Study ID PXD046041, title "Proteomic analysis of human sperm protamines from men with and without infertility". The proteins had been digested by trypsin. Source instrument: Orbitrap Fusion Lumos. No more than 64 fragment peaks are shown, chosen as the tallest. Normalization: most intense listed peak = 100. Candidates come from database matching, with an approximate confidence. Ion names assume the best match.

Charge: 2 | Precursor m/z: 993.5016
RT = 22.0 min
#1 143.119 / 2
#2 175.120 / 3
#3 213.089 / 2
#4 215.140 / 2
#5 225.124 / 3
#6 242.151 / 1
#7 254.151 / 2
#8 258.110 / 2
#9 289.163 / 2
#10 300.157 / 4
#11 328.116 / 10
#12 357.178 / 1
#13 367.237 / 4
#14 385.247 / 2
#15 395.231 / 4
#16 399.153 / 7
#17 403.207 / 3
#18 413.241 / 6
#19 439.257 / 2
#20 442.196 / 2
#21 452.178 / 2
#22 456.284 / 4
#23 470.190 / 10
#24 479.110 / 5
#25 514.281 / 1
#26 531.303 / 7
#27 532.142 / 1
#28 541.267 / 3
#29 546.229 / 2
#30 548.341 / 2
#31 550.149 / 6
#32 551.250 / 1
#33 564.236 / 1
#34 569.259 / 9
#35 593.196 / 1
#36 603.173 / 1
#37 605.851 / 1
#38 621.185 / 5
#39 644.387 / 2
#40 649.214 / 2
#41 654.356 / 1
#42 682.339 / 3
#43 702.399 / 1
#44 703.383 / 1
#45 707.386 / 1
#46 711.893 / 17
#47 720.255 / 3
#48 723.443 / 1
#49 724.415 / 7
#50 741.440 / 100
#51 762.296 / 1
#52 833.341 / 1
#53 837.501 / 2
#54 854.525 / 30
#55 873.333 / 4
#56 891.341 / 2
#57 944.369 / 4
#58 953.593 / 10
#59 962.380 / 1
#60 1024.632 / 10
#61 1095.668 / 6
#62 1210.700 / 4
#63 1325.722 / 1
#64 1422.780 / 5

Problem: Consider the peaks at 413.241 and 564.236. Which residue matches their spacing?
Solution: Taking the difference yields 150.995, in agreement with cysteine (C) with trioxidation, residue mass 150.994.

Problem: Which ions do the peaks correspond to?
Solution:
175.120	y1
213.089	internal-PD
215.140	a2
225.124	b2-H2O
242.151	internal-AAV
258.110	internal-DAA
289.163	y2
300.157	b3
328.116	internal-PDD
357.178	internal-DAAV
385.247	a4
395.231	b4-H2O
399.153	internal-PDDA
403.207	y3
413.241	b4
470.190	internal-PDDAA
479.110	internal-C[Trioxidation]PDD
531.303	y4
546.229	b5-H2O
548.341	y10 2+
564.236	b5
569.259	internal-PDDAAV
605.851	y11 2+
644.387	y5
654.356	y12-H2O 2+
703.383	y13-NH3 2+
711.893	y13 2+
724.415	y6-NH3
741.440	y6
837.501	y7-NH3
854.525	y7
873.333	b8-H2O
891.341	b8
944.369	b9-H2O
953.593	y8
962.380	b9
1024.632	y9
1095.668	y10
1210.700	y11
1325.722	y12
1422.780	y13

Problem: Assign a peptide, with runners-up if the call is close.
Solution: ELGIC[Trioxidation]PDDAAVIPIKNNR
Match confidence: strong

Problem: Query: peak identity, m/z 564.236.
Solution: For m/z 564.236, the assignment is b5: the first 5 residues (ELGIC), charge 1+.

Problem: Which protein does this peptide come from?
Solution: Prolactin-inducible protein (PIP, P12273), residues 119 to 136.